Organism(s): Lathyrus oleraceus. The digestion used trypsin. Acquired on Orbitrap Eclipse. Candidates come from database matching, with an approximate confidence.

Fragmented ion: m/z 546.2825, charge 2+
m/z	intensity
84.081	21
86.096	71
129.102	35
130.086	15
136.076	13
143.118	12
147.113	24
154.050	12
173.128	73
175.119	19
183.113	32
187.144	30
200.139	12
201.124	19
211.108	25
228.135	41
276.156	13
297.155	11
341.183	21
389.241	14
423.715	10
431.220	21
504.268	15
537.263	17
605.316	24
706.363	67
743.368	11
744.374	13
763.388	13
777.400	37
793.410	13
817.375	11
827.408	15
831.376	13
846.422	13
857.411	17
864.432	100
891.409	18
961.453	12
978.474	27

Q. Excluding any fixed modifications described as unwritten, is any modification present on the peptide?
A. None to report.

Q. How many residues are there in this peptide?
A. 10 amino acid residues.

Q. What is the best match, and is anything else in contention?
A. LNSATTDLEK
Match confidence: 99%
Also possible: -

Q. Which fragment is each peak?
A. 864.432 y(8) | 86.096 Imm-L/I | 706.363 y(6) | 228.135 b(2) | 777.400 y(7) | 129.102 y(1)-18 | 978.474 y(9) | 211.108 b(2)-17 | 147.113 y(1) | 605.316 y(5) | 84.081 Imm-K-17 | 504.268 y(4) | 130.086 y(1)-17 | 389.241 y(3) | 846.422 y(8)-18 | 276.156 y(2) | 961.453 y(9)-17 | 200.139 a(2) | 297.155 b(3)-18 | 423.715 y(8)-18^2